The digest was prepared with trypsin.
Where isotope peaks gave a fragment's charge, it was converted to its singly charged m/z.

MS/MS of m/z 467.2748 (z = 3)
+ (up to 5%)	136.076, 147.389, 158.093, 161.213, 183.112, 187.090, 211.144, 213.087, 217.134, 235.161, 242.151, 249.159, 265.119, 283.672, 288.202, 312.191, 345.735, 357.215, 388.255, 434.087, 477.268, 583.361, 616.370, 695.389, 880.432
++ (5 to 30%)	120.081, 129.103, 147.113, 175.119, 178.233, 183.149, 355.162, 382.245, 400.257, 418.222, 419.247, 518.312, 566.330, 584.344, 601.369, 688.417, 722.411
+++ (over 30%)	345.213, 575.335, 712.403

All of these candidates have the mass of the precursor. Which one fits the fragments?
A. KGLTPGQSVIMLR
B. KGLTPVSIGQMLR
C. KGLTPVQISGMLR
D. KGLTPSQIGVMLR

Result: D, KGLTPSQIGVMLR.

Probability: 99%
Peak assignments:
175.119 → y(1)
288.202 → y(2)
419.247 → y(3)
518.312 → y(4)
575.335 → y(5)
688.417 → y(6)
400.257 → b(4)
249.159 → b(5)(2+)
584.344 → b(6)
712.403 → b(7)
158.093 → y(1)-NH3
382.245 → b(4)-H2O
566.330 → b(6)-H2O
283.672 → b(6)-H2O(2+)
242.151 → QI internal
312.191 → LTP internal